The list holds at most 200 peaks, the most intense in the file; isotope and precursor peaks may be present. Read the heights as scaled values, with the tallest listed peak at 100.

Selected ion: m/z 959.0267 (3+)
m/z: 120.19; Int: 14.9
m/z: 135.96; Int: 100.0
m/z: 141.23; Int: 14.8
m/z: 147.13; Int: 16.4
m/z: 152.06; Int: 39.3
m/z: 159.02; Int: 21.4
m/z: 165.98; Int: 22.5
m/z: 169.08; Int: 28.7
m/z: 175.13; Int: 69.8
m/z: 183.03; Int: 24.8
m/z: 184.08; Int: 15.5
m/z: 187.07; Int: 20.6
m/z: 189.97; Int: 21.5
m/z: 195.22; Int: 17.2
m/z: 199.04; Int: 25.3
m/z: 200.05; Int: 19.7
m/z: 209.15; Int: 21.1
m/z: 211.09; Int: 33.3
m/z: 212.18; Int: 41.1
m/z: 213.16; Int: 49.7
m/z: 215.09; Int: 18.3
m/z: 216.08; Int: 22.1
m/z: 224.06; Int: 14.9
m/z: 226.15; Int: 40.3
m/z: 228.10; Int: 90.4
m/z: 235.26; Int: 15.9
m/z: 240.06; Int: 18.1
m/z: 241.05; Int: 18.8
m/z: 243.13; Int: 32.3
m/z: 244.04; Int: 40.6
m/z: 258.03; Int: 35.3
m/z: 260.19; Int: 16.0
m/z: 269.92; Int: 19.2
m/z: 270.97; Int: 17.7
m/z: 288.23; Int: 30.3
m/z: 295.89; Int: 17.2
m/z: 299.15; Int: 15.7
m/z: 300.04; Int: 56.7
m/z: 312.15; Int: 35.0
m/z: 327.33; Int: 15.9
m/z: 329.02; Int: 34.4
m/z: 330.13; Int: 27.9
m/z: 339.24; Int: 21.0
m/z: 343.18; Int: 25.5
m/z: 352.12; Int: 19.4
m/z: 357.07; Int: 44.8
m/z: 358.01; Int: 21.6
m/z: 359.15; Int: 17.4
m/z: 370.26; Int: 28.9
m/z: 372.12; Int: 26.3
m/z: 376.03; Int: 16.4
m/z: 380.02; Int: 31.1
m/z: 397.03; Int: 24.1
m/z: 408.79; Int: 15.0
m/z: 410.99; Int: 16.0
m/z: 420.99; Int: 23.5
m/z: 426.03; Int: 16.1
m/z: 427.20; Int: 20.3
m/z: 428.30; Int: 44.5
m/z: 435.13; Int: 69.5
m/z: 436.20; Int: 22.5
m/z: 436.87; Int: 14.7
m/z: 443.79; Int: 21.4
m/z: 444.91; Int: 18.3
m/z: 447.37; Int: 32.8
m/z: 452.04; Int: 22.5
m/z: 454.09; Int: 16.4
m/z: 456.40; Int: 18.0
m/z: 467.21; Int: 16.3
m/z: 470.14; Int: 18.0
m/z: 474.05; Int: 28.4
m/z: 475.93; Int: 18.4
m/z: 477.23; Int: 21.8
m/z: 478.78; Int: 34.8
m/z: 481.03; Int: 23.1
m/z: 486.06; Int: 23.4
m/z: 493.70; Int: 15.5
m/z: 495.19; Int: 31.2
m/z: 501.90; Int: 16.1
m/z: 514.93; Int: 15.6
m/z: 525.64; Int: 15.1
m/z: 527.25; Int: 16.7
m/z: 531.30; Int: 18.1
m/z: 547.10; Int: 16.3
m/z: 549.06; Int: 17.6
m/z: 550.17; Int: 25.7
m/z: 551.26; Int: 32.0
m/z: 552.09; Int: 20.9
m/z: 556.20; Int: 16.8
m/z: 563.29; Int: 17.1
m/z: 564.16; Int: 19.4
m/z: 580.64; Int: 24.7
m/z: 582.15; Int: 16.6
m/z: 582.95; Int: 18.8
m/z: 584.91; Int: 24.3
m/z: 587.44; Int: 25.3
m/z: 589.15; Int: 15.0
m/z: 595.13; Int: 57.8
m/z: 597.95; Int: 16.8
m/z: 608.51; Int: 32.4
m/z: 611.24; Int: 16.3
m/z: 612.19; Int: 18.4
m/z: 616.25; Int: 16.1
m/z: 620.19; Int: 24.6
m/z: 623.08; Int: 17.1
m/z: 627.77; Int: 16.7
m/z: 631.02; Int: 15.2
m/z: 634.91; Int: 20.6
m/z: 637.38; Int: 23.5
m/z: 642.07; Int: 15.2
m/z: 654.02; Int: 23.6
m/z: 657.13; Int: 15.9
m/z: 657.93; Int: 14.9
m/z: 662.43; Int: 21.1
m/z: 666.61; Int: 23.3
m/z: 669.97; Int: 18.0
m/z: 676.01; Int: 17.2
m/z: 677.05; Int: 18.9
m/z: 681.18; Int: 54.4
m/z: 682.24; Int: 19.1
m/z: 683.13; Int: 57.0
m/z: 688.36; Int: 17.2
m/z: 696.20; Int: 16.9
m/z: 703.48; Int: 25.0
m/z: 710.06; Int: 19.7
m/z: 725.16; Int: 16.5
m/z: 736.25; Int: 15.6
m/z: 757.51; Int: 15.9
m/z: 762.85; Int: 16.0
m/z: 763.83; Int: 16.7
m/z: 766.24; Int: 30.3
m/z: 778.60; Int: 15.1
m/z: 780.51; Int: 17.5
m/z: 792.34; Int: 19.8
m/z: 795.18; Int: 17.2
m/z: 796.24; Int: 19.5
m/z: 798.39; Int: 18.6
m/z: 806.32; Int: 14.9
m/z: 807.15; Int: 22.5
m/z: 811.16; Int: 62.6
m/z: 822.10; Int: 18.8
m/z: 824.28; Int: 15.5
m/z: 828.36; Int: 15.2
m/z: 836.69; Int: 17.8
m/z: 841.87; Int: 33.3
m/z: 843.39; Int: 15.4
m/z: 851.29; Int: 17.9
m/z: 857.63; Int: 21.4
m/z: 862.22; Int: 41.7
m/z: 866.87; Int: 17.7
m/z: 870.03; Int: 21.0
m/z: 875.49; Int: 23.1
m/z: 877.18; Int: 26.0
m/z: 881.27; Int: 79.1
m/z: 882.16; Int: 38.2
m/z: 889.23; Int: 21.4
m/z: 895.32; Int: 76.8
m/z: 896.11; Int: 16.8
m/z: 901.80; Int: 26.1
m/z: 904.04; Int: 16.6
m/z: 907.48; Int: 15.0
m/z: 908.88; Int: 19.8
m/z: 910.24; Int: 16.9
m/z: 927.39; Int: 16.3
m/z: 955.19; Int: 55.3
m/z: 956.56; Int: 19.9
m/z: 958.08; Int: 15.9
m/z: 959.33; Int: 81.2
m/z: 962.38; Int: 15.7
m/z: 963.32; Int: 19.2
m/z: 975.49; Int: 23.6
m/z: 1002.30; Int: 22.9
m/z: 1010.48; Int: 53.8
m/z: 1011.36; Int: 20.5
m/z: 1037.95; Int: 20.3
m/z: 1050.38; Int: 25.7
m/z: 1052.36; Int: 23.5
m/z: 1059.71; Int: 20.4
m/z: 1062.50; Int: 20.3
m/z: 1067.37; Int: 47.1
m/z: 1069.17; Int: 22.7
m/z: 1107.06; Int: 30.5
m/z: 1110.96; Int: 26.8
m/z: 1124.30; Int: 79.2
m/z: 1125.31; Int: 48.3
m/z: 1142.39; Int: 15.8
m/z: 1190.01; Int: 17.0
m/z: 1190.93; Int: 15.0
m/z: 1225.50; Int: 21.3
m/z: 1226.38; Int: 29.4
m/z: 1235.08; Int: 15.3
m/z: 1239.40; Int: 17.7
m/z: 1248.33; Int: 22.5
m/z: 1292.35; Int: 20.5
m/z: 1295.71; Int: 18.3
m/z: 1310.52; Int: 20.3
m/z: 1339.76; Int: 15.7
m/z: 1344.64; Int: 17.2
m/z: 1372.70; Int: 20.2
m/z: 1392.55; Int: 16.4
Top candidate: VQEAQDS(+79.97)DS(+79.97)DTEGGATGGEAEMDFLR
Confidence: 0.45
Alternatives: VQEAQDS(+79.97)DSDT(+79.97)EGGATGGEAEMDFLR [0.30]; VQEAQDSDS(+79.97)DT(+79.97)EGGATGGEAEMDFLR [0.20]
Neutral mass: 2874.058 Da
Ion assignments, taking the likeliest candidate:
mz,ion
175.13,y1
288.23,y2
435.13,y3
550.17,y4
681.18,y5
881.27,y7
1010.48,y8
1067.37,y9
1124.30,y10
1225.50,y11
228.10,b2
357.07,b3
556.20,b5
329.02,a3
436.20,y3 iso1
682.24,y5 iso1
882.16,y7 iso1
1011.36,y8 iso1
1125.31,y10 iso1

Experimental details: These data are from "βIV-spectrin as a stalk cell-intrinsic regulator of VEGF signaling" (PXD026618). This one is from Mus musculus. Experimental condition: material: endothelial cells; extract: phosphopeptide enrichment, TiO2. Recorded on Orbitrap Fusion Lumos. Fragment m/z values are accurate only to about 0.5.